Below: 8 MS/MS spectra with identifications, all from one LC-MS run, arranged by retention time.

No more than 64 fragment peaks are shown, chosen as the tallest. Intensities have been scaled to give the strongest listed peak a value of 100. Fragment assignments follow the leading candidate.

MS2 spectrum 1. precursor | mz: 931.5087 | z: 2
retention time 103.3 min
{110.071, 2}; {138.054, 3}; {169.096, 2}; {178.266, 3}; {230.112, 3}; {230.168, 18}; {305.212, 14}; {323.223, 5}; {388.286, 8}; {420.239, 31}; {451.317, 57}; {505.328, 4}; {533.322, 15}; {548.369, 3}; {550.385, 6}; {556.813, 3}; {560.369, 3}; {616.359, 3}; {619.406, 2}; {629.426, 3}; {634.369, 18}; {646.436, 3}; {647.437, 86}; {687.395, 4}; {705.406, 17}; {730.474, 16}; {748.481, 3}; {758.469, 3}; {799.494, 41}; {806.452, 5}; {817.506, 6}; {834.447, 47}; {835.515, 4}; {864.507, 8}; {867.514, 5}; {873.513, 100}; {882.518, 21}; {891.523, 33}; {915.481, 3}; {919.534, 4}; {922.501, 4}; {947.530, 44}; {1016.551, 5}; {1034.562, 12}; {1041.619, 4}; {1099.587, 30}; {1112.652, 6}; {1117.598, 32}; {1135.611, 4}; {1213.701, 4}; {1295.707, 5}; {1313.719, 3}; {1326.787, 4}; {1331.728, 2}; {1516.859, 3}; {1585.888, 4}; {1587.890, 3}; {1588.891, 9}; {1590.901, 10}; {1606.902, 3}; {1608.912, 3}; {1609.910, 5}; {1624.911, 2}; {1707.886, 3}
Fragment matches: 451.317 is y_1+ +K(tmtpro), 550.385 is y_2+ +V, 647.437 is y_3+ +P, 915.481 is y_5+ +ST(ph), 420.239 is b_1+ +(tmtpro)-D, 533.322 is b_2+ +I, 634.369 is b_3+ +T, 705.406 is b_4+ +A, 834.447 is b_5+ +E, 947.530 is b_6+ +L, 1034.562 is b_7+ +S, 629.426 is y_3-H2O+, 730.474 is y_4-H3PO4+, 817.506 is y_5-H3PO4+, 616.359 is b_3-H2O+, 687.395 is b_4-H2O+, 1016.551 is b_7-H2O+, 1117.598 is b_8-H3PO4+, 1313.719 is b_10-H3PO4+, 505.328 is a_2+, 806.452 is a_5+, 919.534 is a_6+, 882.518 is p-H3PO4++, 922.501 is p-H2O++, 305.212 is tag ion
First choice: (tmtpro)-DITAELST(ph)PVK(tmtpro) (0.95)
Modified residues: a TMTpro tag on the N-terminus, phosphorylation on T8 and a TMTpro tag on K11; Formula: C67[13C]14H139N14[15N]4O28P

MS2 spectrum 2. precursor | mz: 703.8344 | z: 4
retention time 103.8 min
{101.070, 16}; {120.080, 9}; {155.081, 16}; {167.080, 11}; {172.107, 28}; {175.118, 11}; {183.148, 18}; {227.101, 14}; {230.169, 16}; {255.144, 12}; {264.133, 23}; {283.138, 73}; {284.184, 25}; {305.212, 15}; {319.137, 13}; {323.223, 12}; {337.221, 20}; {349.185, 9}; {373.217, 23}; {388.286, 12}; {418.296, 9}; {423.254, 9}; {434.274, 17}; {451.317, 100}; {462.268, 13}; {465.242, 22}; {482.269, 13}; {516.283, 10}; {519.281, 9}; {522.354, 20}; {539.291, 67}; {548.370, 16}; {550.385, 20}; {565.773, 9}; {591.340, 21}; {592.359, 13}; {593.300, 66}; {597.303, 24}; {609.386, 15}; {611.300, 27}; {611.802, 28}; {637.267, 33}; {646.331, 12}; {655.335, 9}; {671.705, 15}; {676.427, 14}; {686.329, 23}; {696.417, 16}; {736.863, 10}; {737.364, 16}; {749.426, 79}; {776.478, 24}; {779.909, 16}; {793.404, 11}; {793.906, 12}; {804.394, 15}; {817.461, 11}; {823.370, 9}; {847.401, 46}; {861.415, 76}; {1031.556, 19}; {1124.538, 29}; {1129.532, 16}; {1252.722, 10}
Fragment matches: 175.118 is y_1+ +R, 373.217 is y_3+ +PT, 637.267 is y_5+ +PS(ph), 319.137 is y_5++, 847.401 is y_7+ +PL, 1129.532 is y_10+ +PGQ, 465.242 is b_1+ +(tmtpro)-C(cam), 593.300 is b_2+ +Q, 804.394 is b_5+ +PGG, 861.415 is b_6+ +G, 539.291 is y_5-H3PO4+, 749.426 is y_7-H3PO4+, 1031.556 is y_10-H3PO4+, 516.283 is y_10-H3PO4++, 1124.538 is b_9-H3PO4+, 283.138 is int QPG, 349.185 is int PPPG, 462.268 is int PPPGI, 101.070 is Q immonium, 305.212 is tag ion
First choice: (tmtpro)-C(cam)QPGGGPPS(ph)PPPGIPGQPLPS(ph)PTR (0.85)
Modified residues: a TMTpro tag on the N-terminus, carbamidomethylation on C1, phosphorylation on S9 and phosphorylation on S21; Formula: C111[13C]7H189N31[15N]2O40P2S

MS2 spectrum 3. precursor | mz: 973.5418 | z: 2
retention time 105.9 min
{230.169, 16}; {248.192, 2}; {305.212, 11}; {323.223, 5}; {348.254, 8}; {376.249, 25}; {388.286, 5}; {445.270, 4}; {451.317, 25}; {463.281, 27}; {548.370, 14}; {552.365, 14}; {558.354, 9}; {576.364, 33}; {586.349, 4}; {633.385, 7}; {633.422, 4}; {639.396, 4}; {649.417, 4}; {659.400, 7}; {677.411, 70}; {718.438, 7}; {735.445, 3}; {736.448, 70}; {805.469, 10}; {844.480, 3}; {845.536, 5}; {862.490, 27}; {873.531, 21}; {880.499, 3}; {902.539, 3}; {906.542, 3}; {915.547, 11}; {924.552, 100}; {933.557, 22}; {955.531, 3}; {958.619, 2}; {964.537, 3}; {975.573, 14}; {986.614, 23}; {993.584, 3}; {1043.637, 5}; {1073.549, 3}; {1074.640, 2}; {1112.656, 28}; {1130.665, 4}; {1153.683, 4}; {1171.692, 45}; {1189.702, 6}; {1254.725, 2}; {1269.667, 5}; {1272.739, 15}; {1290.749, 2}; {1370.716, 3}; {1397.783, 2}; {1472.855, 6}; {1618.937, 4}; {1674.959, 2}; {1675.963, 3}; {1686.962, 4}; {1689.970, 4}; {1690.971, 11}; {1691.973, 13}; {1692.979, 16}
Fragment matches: 451.317 is y_1+ +K(tmtpro), 552.365 is y_2+ +T, 639.396 is y_3+ +S, 736.448 is y_4+ +P, 1073.549 is y_7+ +LGS(ph), 1269.667 is y_9+ +PV, 1370.716 is y_10+ +T, 376.249 is b_1+ +(tmtpro)-A, 463.281 is b_2+ +S, 576.364 is b_3+ +I, 677.411 is b_4+ +T, 873.531 is b_6+ +PV, 986.614 is b_7+ +L, 1043.637 is b_8+ +G, 718.438 is y_4-H2O+, 805.469 is y_5-H3PO4+, 862.490 is y_6-H3PO4+, 975.573 is y_7-H3PO4+, 1074.640 is y_8-H3PO4+, 1171.692 is y_9-H3PO4+, 586.349 is y_9-H3PO4++, 1272.739 is y_10-H3PO4+, 1472.855 is y_12-H3PO4+, 445.270 is b_2-H2O+, 558.354 is b_3-H2O+, 659.400 is b_4-H2O+, 1112.656 is b_9-H3PO4+, 1397.783 is b_12-H3PO4+, 348.254 is a_1+, 548.370 is a_3+, 649.417 is a_4+, 845.536 is a_6+, 958.619 is a_7+, 924.552 is p-H3PO4++, 964.537 is p-H2O++, 305.212 is tag ion
First choice: (tmtpro)-ASITPVLGS(ph)PSTK(tmtpro) (0.99)
Modified residues: a TMTpro tag on the N-terminus, phosphorylation on S9 and a TMTpro tag on K13; Formula: C71[13C]14H147N16[15N]4O28P

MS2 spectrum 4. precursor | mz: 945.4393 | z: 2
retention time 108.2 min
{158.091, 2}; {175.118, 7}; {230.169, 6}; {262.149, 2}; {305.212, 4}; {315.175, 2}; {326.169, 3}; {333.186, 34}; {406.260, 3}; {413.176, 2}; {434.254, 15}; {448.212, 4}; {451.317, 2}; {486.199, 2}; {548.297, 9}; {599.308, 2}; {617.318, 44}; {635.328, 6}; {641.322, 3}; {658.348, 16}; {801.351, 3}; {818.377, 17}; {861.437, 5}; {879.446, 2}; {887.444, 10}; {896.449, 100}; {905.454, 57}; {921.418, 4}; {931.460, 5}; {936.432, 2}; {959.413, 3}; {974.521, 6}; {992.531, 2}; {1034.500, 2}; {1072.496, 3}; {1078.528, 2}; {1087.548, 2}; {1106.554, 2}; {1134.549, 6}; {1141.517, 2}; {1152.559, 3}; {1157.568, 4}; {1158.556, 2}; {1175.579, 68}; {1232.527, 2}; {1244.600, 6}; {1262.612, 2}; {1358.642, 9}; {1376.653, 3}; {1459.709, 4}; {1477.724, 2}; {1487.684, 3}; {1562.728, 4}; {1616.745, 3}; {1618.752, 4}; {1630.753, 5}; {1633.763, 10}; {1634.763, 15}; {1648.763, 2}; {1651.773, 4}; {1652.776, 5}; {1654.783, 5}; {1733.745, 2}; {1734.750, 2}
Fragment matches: 175.118 is y_1+ +R, 262.149 is y_2+ +S, 333.186 is y_3+ +A, 448.212 is y_4+ +D, 658.348 is y_6+ +PL, 818.377 is y_7+ +C(cam), 931.460 is y_8+ +L, 1078.528 is y_9+ +F, 1175.579 is y_10+ +P, 434.254 is b_1+ +(tmtpro)-E, 548.297 is b_2+ +N, 959.413 is b_5+ +S(ph)PF, 1072.496 is b_6+ +L, 1232.527 is b_7+ +C(cam), 158.091 is y_1-NH3+, 315.175 is y_3-H2O+, 641.322 is y_6-NH3+, 801.351 is y_7-NH3+, 1157.568 is y_10-H2O+, 1158.556 is y_10-NH3+, 1244.600 is y_11-H3PO4+, 1358.642 is y_12-H3PO4+, 617.318 is b_3-H3PO4+, 861.437 is b_5-H3PO4+, 974.521 is b_6-H3PO4+, 1134.549 is b_7-H3PO4+, 1459.709 is b_10-H3PO4+, 406.260 is a_1+, 896.449 is p-H3PO4++, 936.432 is p-H2O++, 326.169 is int PLD, 486.199 is int C(cam)PLD, 305.212 is tag ion
First choice: (tmtpro)-ENS(ph)PFLC(cam)PLDASR (0.99)
Modified residues: a TMTpro tag on the N-terminus, phosphorylation on S3 and carbamidomethylation on C7; Formula: C72[13C]7H126N19[15N]2O28PS

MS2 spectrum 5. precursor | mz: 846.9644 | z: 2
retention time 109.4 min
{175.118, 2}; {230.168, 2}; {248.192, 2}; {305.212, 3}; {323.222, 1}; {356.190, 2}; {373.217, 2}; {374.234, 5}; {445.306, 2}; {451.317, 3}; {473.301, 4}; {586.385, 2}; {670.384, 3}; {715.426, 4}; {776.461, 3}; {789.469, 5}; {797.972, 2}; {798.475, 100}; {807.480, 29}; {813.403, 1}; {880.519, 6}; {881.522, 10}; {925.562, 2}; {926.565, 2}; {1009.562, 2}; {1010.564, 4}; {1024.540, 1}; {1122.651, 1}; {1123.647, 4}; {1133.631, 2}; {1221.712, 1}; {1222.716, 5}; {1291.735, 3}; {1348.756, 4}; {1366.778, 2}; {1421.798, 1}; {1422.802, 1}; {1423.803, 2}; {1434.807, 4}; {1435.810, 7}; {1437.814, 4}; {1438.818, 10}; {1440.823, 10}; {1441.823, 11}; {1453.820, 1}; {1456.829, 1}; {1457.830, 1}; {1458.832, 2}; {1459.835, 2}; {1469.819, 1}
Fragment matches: 175.118 is y_1+ +R, 373.217 is y_3+ +PT, 670.384 is y_6+ +PVT, 880.519 is y_8+ +PL, 1009.562 is y_9+ +E, 1122.651 is y_10+ +I, 1221.712 is y_11+ +V, 813.403 is b_4+, 356.190 is y_3-NH3+, 473.301 is b_2-H3PO4+, 586.385 is b_3-H3PO4+, 715.426 is b_4-H3PO4+, 925.562 is b_6-H3PO4+, 797.972 is p-H3PO4++, 305.212 is tag ion, 926.565 is b_6-H3PO4+ 13C
First choice: (tmtpro)-S(ph)VIEPLPVTPTR (0.90)
Modified residues: a TMTpro tag on the N-terminus and phosphorylation on S1; Formula: C67[13C]7H127N16[15N]2O24P

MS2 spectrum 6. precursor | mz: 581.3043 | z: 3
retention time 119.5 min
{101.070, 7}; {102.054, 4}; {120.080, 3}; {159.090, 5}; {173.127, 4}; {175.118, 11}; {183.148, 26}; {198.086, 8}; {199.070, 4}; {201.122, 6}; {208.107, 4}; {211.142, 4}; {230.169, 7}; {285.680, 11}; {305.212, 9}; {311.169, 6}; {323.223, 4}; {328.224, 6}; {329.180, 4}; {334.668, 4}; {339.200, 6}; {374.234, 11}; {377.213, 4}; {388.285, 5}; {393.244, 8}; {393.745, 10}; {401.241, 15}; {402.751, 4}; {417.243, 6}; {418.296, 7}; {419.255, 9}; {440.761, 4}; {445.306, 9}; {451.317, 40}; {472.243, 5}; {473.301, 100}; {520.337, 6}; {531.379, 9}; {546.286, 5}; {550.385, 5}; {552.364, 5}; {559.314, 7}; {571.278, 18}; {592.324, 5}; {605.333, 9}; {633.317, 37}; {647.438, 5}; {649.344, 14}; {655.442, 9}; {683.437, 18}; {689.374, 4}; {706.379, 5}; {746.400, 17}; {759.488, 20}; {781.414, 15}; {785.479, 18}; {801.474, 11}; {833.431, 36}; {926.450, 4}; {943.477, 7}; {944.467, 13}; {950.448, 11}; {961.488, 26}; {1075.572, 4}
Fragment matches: 175.118 is y_1+ +R, 417.243 is y_3+ +LE, 546.286 is y_4+ +E, 633.317 is y_5+ +S, 746.400 is y_6+ +L, 833.431 is y_7+ +S, 961.488 is y_8+ +Q, 571.278 is b_2+ +(tmtpro)-S(ph)V, 781.414 is b_4+ +PI, 943.477 is y_8-H2O+, 944.467 is y_8-NH3+, 472.243 is y_8-H2O++, 473.301 is b_2-H3PO4+, 683.437 is b_4-H3PO4+, 173.127 is int SL-CO, 183.148 is int PI-CO, 201.122 is int SL, 211.142 is int PI, 311.169 is int IQS-H2O, 329.180 is int IQS, 339.200 is int PIQ, 101.070 is Q immonium, 102.054 is E immonium, 305.212 is tag ion
First choice: (tmtpro)-S(ph)VPIQSLSELER (0.98)
Modified residues: a TMTpro tag on the N-terminus and phosphorylation on S1; Formula: C66[13C]7H126N17[15N]2O27P

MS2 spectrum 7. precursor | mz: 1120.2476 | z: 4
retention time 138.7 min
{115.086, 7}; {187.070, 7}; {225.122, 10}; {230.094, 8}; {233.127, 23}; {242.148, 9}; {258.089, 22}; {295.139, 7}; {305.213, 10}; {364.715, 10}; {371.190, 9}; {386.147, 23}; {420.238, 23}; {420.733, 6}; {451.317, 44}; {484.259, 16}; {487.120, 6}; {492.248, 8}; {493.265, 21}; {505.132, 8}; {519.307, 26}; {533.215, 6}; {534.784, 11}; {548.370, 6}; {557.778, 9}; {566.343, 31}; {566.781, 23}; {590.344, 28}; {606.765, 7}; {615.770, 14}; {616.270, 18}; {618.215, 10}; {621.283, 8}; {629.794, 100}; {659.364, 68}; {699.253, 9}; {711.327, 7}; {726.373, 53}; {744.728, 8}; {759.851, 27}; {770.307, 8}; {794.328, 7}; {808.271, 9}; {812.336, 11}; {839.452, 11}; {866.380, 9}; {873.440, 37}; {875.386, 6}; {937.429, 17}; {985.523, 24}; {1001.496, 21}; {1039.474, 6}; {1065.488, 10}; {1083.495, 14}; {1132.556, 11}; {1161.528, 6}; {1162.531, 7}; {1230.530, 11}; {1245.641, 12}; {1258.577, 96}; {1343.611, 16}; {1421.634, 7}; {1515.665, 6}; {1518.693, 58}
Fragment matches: 451.317 is y_1+ +K(tmtpro), 566.343 is y_2+ +D, 726.373 is y_3+ +C(cam), 873.440 is y_4+ +F, 1001.496 is y_5+ +Q, 1161.528 is y_6+ +C(cam), 1258.577 is y_7+ +P, 629.794 is y_7++, 1421.634 is y_8+ +Y, 711.327 is y_8++, 1518.693 is y_9+ +P, 759.851 is y_9++, 420.238 is b_1+ +(tmtpro)-D, 519.307 is b_2+ +V, 590.344 is b_3+ +A, 1083.495 is b_7+, 1230.530 is b_8+ +M(ox), 1343.611 is b_9+ +I, 1515.665 is b_11+ +GD, 492.248 is y_5-H2O++, 621.283 is y_7-NH3++, 659.364 is b_4-H3PO4+, 937.429 is b_6-H2O+, 985.523 is b_7-H3PO4+, 1065.488 is b_7-H2O+, 1132.556 is b_8-H3PO4+, 1245.641 is b_9-H3PO4+, 187.070 is int GE, 230.094 is int PC(cam)-CO, 258.089 is int PC(cam), 386.147 is int PC(cam)Q, 533.215 is int PC(cam)QF, 808.271 is int PC(cam)QFC(cam)D, 305.213 is tag ion, 1162.531 is y_6+ 13C
First choice: (tmtpro)-DVAS(ph)PTQM(ox)IGDGC(cam)DLGLGEEEGGTGLPYPC(cam)QFC(cam)DK(tmtpro) (0.99)
Modified residues: a TMTpro tag on the N-terminus, phosphorylation on S4, oxidation on M8, carbamidomethylation on C13, carbamidomethylation on C30, carbamidomethylation on C33 and a TMTpro tag on K35; Formula: C173[13C]14H292N43[15N]4O69PS4

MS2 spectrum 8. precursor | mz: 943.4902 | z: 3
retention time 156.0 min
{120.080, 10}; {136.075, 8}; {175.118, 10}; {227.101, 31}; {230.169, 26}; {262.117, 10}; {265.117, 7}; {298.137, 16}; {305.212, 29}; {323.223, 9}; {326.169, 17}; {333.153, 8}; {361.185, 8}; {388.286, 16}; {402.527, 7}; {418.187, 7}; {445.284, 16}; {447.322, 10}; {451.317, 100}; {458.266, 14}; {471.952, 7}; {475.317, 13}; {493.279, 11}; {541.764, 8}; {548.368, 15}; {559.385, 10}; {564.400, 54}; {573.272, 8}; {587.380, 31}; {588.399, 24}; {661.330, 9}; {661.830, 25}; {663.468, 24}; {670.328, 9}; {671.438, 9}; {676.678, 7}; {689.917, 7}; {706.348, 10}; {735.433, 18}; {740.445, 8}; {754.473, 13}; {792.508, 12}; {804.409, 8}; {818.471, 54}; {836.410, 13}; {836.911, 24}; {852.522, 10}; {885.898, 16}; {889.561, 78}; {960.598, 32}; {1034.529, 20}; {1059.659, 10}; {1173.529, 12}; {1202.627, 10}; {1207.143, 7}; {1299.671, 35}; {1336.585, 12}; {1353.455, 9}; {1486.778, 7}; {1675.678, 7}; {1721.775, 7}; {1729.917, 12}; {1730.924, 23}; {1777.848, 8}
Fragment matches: 451.317 is y_1+ +K(tmtpro), 564.400 is y_2+ +L, 663.468 is y_3+ +V, 792.508 is y_4+ +E, 889.561 is y_5+ +P, 445.284 is y_5++, 960.598 is y_6+ +A, 1059.659 is y_7+ +V, 475.317 is b_2+ +(tmtpro)-GL, 588.399 is b_3+ +L, 735.433 is b_4+ +M(ox), 1173.529 is b_7+ +T(ph)PC(cam), 1336.585 is b_8+ +Y, 671.438 is b_4-CH4SO+, 818.471 is b_5-H3PO4+, 447.322 is a_2+, 227.101 is int PE, 262.117 is int NF, 265.117 is int YT, 298.137 is int APE, 326.169 is int PEV, 333.153 is int ANF, 361.185 is int NFV, 120.080 is F immonium, 136.075 is Y immonium, 305.212 is tag ion
First choice: (tmtpro)-GLLM(ox)T(ph)PC(cam)YTANFVAPEVLK(tmtpro) (0.99)
Modified residues: a TMTpro tag on the N-terminus, oxidation on M4, phosphorylation on T5, carbamidomethylation on C7 and a TMTpro tag on K19; Formula: C113[13C]14H205N24[15N]4O37PS2

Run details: The proteins underwent trypsin digestion. The spectra were recorded with HCD fragmentation.